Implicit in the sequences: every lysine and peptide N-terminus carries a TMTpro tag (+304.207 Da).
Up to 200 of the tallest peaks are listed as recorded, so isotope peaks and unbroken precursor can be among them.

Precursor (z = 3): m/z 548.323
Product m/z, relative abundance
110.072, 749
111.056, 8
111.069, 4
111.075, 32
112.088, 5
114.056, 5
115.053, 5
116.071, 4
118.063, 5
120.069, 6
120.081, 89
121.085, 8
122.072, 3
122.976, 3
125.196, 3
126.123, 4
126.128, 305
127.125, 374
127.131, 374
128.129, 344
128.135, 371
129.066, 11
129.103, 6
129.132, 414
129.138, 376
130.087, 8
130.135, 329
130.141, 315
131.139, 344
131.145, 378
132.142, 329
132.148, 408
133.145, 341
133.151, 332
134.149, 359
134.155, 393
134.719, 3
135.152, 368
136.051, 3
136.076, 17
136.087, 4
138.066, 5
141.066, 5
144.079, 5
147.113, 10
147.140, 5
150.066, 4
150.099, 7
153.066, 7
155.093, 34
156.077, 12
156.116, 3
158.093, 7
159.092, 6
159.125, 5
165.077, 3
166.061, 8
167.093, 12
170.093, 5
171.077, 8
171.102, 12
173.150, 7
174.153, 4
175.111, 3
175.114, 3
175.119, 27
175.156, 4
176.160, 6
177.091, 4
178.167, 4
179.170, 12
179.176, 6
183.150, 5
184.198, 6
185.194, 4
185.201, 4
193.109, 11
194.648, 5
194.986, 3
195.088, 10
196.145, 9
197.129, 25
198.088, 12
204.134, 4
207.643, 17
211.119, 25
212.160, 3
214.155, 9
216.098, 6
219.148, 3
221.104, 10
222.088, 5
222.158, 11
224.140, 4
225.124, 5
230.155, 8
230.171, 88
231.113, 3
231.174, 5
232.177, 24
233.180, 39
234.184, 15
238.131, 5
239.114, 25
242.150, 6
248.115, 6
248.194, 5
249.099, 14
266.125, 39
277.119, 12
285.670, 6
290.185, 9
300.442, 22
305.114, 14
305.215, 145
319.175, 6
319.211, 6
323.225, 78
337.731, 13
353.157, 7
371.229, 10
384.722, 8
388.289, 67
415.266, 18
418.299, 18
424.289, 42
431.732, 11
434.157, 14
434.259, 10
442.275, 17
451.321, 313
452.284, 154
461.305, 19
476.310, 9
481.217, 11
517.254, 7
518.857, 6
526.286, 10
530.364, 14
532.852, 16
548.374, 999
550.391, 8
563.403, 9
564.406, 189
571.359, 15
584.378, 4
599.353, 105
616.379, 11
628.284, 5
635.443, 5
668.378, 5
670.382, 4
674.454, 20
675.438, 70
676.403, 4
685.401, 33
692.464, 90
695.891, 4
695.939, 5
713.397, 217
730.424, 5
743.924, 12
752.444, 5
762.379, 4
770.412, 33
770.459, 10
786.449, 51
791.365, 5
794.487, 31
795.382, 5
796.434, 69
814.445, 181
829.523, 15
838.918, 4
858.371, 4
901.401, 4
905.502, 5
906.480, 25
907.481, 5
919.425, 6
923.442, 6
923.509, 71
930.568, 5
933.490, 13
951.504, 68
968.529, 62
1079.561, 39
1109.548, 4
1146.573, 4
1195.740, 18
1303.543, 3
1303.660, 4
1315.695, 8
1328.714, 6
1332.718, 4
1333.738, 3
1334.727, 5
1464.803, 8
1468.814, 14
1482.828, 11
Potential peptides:
* FFNTHQLK, 99%
Molecular formula: C65[13C]14H121N15[15N]4O18
Calculated monoisotopic mass: 1641.9488 Da
Protein: E3 ubiquitin-protein ligase TRIP12 (TRIP12, Q14669)
Observed mass: 1641.947 Da
Assignments: 451.321 y1, 564.406 y2, 692.464 y3, 829.523 y4, 415.266 y4²⁺, 930.568 y5, 452.284 b1, 599.353 b2, 713.397 b3, 814.445 b4, 951.504 b5, 1079.561 b6, 674.454 y3-H2O, 675.438 y3-NH3, 796.434 b4-H2O, 933.490 b5-H2O, 424.289 a1, 571.359 a2, 685.401 a3, 786.449 a4, 923.509 a5, 198.088 internal NT-H2O, 211.119 internal TH-CO, 214.155 internal QL-CO, 216.098 internal NT, 221.104 internal TH-H2O, 238.131 internal HQ-CO, 239.114 internal TH, 242.150 internal QL, 266.125 internal HQ, 353.157 internal NTH, 481.217 internal NTHQ, 110.072 immonium H, 120.081 immonium F, 305.215 whole tag, 126.123 reporter ion, 126.128 reporter ion, 127.125 reporter ion, 127.131 reporter ion, 128.129 reporter ion, 128.135 reporter ion, 129.132 reporter ion, 129.138 reporter ion, 130.135 reporter ion, 130.141 reporter ion, 131.139 reporter ion, 131.145 reporter ion, 132.142 reporter ion, 132.148 reporter ion, 133.145 reporter ion, 133.151 reporter ion, 134.149 reporter ion, 134.155 reporter ion, 135.152 reporter ion, 111.075 immonium H isotope, 121.085 immonium F isotope

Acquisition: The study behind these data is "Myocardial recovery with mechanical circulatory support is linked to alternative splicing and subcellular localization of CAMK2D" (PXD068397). Sample species: Homo sapiens. Proteolytic enzyme: trypsin. Spectra from Q Exactive HF-X. Peaks come from MaxQuant's processed lists, in which most multiply charged fragments are given as 1+.